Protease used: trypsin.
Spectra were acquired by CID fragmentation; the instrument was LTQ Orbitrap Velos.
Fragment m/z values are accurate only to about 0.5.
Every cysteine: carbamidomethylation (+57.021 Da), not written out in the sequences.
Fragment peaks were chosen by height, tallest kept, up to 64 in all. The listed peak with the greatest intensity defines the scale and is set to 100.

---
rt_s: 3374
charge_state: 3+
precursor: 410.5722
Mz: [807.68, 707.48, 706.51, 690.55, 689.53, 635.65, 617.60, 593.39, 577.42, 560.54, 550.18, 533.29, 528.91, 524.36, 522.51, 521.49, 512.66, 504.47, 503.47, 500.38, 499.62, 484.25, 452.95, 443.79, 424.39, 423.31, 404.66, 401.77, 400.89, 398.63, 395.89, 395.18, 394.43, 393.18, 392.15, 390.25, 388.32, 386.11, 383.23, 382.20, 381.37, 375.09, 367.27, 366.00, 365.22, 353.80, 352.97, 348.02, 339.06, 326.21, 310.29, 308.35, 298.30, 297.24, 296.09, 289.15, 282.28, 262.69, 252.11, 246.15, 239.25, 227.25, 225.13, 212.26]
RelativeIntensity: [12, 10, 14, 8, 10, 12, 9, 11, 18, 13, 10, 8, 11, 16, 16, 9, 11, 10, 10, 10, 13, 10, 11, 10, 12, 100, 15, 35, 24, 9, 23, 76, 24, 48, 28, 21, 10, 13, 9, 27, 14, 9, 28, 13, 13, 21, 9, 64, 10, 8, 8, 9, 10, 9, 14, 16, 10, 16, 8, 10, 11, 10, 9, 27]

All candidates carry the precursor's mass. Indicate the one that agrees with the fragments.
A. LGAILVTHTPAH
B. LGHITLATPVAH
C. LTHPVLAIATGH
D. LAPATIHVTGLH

The answer is B.

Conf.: 99%
Ion assignments: 423.31 = y4, 395.18 = b8-18^2+, 353.80 = b7^2+, 522.51 = b5, 524.36 = y5, 706.51 = b7, 807.68 = b8, 424.39 = y4 13C, 452.95 = b9^2+ or y9-18^2+, 298.30 = y6^2+, 227.25 = y2, 308.35 = b3 or y3-18, 326.21 = y3